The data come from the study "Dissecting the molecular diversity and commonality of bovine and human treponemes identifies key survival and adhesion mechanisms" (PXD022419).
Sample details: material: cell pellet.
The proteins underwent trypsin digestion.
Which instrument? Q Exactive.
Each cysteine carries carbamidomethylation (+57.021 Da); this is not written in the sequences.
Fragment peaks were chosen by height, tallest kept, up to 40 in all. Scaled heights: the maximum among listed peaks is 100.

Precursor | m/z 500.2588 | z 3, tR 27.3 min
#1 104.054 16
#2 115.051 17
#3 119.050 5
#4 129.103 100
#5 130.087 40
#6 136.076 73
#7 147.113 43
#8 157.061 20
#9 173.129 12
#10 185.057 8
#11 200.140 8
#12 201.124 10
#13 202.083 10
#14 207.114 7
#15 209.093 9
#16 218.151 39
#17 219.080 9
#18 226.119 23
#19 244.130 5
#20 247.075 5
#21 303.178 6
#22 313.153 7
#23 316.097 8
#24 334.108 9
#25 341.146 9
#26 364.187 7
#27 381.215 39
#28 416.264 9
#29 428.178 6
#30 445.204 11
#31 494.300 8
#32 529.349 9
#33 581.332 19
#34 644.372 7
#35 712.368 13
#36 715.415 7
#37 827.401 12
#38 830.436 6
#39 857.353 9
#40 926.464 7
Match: SNKDKVDMSIYAK [very strong]
PTMs: none | Monoisotopic mass: 1497.7497 Da | Share of listed intensity explained: 76% | Observed mass: 1497.755 Da
Peak labels:
* 104.054 = imm. M
* 129.103 = y1-H2O
* 130.087 = y1-NH3
* 136.076 = imm. Y
* 147.113 = y1
* 185.057 = b2-NH3
* 200.140 = y2-H2O
* 201.124 = y2-NH3
* 202.083 = b2
* 218.151 = y2
* 219.080 = MS internal
* 244.130 = KD internal
* 247.075 = DM internal
* 313.153 = b3-NH3
* 316.097 = DMS-H2O internal
* 334.108 = DMS internal
* 364.187 = y3-NH3
* 381.215 = y3
* 428.178 = b4-NH3
* 445.204 = b4
* 494.300 = y4
* 581.332 = y5
* 712.368 = y6
* 827.401 = y7
* 926.464 = y8
Another precursor seems to contribute: GNDGEIIAGR/2 at m/z 501.26, with y3 303.178, y4 416.264, y5 529.349, y7 715.415, y8 830.436